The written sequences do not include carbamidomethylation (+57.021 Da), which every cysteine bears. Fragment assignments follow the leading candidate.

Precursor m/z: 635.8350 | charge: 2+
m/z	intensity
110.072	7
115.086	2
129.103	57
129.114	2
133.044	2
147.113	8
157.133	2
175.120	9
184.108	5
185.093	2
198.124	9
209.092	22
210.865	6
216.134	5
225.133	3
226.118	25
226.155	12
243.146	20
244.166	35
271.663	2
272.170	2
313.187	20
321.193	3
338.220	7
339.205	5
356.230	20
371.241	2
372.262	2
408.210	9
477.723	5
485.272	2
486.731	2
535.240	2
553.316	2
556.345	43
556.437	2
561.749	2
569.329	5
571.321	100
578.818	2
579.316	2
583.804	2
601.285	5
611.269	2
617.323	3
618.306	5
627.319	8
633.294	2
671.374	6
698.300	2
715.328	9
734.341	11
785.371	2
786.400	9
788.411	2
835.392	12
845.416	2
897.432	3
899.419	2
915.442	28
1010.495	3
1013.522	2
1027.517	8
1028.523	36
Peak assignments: 129.103 y1-H2O | 147.113 y1 | 185.093 int. PS | 198.124 int. SK-H2O | 216.134 int. SK | 225.133 b2-H2O | 226.118 b2-NH3 | 226.155 y2-H2O | 243.146 b2 | 244.166 y2 | 313.187 int. PSK | 338.220 b3-H2O | 339.205 b3-NH3 | 356.230 b3 | 372.262 y3 | 485.272 b4 | 556.345 y5 | 578.818 y10++ | 579.316 y10++ isotope | 627.319 parent-NH3++ | 671.374 y6 | 698.300 b6-NH3 | 715.328 b6 | 786.400 y7 | 897.432 y8-H2O | 899.419 b8 | 915.442 y8 | 1027.517 b9 | 1028.523 y9
Interpretation: NKIEDDPSKPK
Match confidence: high
Next best: none close
Formula: C54H91N15O20; Matched intensity: 61%; Taxon: Clostridioides difficile; Observed mass: 1269.655 Da

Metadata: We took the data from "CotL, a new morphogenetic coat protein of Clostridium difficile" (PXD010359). In terms of species, the sample is from Clostridioides difficile 630. The protein sample was treated with trypsin for digestion. Note that the data were acquired on Q Exactive HF with HCD fragmentation.